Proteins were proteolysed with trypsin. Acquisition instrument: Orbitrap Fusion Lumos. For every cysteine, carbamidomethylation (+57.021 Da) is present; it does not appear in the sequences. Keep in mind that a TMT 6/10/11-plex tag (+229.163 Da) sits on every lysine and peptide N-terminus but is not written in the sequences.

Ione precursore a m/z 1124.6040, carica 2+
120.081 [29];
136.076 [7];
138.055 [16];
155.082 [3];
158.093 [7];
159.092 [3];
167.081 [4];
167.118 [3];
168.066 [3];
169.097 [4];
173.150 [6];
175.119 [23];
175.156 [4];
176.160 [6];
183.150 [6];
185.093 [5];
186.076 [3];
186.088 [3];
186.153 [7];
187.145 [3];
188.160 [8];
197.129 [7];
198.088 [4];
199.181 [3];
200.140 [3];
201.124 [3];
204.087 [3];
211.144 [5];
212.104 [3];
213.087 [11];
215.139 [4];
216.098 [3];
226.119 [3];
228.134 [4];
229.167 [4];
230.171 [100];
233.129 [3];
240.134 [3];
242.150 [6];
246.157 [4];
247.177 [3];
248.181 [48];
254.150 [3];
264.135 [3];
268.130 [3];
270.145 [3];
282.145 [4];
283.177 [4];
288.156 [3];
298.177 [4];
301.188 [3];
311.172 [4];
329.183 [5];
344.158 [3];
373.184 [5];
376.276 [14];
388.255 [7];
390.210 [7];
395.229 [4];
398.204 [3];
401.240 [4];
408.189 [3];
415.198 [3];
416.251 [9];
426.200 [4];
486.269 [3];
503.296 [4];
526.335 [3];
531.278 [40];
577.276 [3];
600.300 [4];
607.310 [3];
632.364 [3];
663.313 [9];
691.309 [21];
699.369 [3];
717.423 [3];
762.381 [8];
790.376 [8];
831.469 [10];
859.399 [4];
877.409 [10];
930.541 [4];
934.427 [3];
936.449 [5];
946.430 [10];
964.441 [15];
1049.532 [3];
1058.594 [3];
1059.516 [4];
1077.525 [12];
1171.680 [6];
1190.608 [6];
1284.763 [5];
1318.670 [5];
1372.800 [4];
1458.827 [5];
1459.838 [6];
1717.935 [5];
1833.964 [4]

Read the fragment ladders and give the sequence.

The precursor appears at m/z 1124.6040 with charge 2+; its neutral mass is 2247.193 Da.

y series, reading in from the C-terminus, initial value water plus a proton (19.018):
y1 175.119: +156.101 = R
y2 246.157: +71.038 = A
y4 390.210: +144.053 = a gap that may be G + S (this step gives no order)
y5 503.296: +113.086 = L/I
y7 717.423: +214.127 = a gap that may be L/I + T (this step gives no order)
y(n) 831.469: +114.046 = a mass that would fit N, or G + G
y(n) 930.541: +99.072 = V
y(n) 1058.594: +128.053 = Q
y(n) 1171.680: +113.086 = L/I
y(n) 1284.763: +113.083 = L/I
y(n) 1458.827: +174.064 = a mass that would fit S + S
y(n) 1717.935: +259.108 = a gap that may be C(+57.02) + V, or M + Q (this step gives no order)
The gap from the last y ion to the whole peptide (MH+) is 530.27, which corresponds to a gap that may be D + W, after taking off the terminal +229.16 (this step gives no order)

b ions read from the N-terminal end; the starting point is a proton (1.007):
b1 416.251: +415.244 = W with the terminal +229.16
b2 531.278: +115.027 = D
b3 691.309: +160.031 = C(+57.02)
b4 790.376: +99.067 = V
b5 877.409: +87.033 = S
b6 964.441: +87.032 = S
b7 1077.525: +113.084 = L/I
b8 1190.608: +113.083 = L/I
b9 1318.670: +128.062 = Q

Sequence with mass gaps: WDCVSSLLQV(114.046 Da)(214.127 Da)L(144.053 Da)AR. Each L may be isoleucine.

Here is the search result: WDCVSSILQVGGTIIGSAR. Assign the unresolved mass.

Gap 114.046 -> GG (114.043)
Gap 214.127 -> TI (214.132)
Gap 144.053 -> GS (144.053)
Total: 2247.188 Da calculated, 2247.193 Da from the precursor.

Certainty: 0.99
Peaks accounted for: y1-NH3 = 158.093, immonium W = 159.092, y1 = 175.119, int GGT-H2O = 198.088, int GGT = 216.098, cleaved tag = 230.171, y2 = 246.157, int SSI-H2O = 270.145, int SSI = 288.156, int GGTI = 329.183, y4-NH3 = 373.184, a1 = 388.255, y4 = 390.210, int SSIL = 401.240, b1 = 416.251, y5-NH3 = 486.269, y5 = 503.296, b2 = 531.278, a3 = 663.313, b3 = 691.309, y7 = 717.423, a4 = 762.381, b4 = 790.376, y9 = 831.469, b5-H2O = 859.399, b5 = 877.409, y10 = 930.541, a6 = 936.449, b6-H2O = 946.430, b6 = 964.441, a7 = 1049.532, y11 = 1058.594, b7-H2O = 1059.516, b7 = 1077.525, y12 = 1171.680, b8 = 1190.608, y13 = 1284.763, b9 = 1318.670, y15 = 1458.827, y15 isotope = 1459.838, y17 = 1717.935